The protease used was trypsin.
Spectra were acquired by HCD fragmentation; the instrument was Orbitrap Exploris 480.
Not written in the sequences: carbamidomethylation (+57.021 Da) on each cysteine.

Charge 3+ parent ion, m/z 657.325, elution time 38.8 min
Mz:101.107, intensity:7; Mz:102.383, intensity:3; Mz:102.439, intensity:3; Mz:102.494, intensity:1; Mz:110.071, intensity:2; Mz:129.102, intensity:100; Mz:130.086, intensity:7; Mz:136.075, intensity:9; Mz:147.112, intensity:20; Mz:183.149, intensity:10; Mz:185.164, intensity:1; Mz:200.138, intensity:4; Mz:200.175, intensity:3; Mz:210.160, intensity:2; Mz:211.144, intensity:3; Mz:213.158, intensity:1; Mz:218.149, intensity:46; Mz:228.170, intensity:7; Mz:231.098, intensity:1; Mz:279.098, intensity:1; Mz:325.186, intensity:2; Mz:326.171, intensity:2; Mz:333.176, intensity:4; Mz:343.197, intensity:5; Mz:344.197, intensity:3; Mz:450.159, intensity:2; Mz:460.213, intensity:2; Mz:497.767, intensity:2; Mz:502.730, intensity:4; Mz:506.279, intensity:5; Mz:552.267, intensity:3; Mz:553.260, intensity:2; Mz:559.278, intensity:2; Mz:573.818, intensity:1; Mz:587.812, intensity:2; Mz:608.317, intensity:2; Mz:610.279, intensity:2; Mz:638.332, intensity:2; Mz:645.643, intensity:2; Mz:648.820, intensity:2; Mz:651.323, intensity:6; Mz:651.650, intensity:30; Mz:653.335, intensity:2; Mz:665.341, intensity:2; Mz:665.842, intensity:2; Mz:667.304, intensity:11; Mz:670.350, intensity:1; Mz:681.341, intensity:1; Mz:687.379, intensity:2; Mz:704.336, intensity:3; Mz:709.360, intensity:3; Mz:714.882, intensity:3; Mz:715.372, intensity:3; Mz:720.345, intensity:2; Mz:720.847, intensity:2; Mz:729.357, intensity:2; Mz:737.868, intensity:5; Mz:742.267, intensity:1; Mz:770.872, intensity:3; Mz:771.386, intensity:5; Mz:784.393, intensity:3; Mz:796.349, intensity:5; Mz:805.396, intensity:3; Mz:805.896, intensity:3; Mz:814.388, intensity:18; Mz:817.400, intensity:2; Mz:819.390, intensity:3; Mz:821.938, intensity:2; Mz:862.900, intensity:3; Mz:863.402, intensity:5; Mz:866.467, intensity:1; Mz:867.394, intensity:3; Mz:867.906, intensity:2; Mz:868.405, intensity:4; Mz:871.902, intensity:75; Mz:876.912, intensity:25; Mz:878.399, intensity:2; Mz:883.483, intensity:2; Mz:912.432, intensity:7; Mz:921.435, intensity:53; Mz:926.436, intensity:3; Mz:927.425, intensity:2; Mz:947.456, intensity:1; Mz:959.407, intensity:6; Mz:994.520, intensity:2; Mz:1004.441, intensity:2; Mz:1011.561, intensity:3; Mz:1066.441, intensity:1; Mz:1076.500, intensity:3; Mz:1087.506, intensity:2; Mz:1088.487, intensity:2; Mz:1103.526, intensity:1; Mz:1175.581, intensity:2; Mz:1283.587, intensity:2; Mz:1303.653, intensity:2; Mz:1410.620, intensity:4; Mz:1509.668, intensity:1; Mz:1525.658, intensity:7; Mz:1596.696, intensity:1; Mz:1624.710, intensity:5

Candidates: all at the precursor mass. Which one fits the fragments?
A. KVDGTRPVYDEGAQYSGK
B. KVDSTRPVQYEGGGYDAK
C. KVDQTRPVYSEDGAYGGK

Select B (KVDSTRPVQYEGGGYDAK). Totals of matched b and y ions: 8 for A, 26 for B and 12 for C.

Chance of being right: 99%
Ion assignments: 101.11 [a1] | 129.10 [y1-H2O] | 130.09 [y1-NH3] | 136.08 [imm. Y] | 147.11 [y1] | 200.14 [y2-H2O] | 200.18 [a2] | 210.16 [b2-H2O] | 211.14 [b2-NH3] | 218.15 [y2] | 228.17 [b2] | 279.10 [int YD] | 325.19 [b3-H2O] | 326.17 [b3-NH3] | 333.18 [y3] | 343.20 [b3] | 460.21 [int DSTR] | 497.77 [b9-NH3++] | 506.28 [b9++] | 553.26 [y5] | 587.81 [b10++] | 610.28 [y6] | 651.32 [parent-H2O+++] | 651.65 [parent-NH3+++] | 667.30 [y7] | 670.35 [b6-NH3] | 687.38 [b6] | 709.36 [b13++] | 720.35 [y13++] | 720.85 [y13++ M+1] | 729.36 [b14-NH3++] | 737.87 [b14++] | 770.87 [y14++] | 796.35 [y8] | 814.39 [y15++] | 819.39 [b15++] | 862.90 [y16-H2O++] | 863.40 [y16-H2O++ M+1] | 866.47 [b8-NH3] | 867.91 [b16-H2O++] | 868.41 [b16-NH3++] | 871.90 [y16++] | 876.91 [b16++] | 912.43 [b17++] | 921.44 [y17++] | 959.41 [y9] | 994.52 [b9-NH3] | 1011.56 [b9] | 1283.59 [y12] | 1303.65 [b11]